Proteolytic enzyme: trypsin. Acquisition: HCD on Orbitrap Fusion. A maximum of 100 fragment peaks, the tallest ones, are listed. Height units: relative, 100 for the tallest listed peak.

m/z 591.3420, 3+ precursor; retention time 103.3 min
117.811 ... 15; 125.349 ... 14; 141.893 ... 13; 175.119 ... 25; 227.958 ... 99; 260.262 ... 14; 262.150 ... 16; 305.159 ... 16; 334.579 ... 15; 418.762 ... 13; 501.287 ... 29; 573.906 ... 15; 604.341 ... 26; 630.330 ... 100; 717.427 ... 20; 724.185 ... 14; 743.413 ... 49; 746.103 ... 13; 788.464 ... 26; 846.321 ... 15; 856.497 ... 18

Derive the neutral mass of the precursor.
The expression (m/z − 1.00728) × 3 evaluates to 1771.004 Da.

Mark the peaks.
175.119 y1+ +R
604.341 y6+
717.427 y7+ +L
788.464 y8+ +A
630.330 b4+
743.413 b5+ +L
856.497 b6+ +L

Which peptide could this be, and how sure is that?
[TMT6plex]-SPTDLLQALASTVAR
How sure: 0.99
Alternatives: nothing close

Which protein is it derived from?
Small ribosomal subunit protein mS39 (Ptcd3, A1Z9A8), residues 46 to 60.

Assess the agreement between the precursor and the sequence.
Since the calculated m/z is 591.3420, the error works out to 0.0 ppm.

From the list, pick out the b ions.
b4, b5 and b6.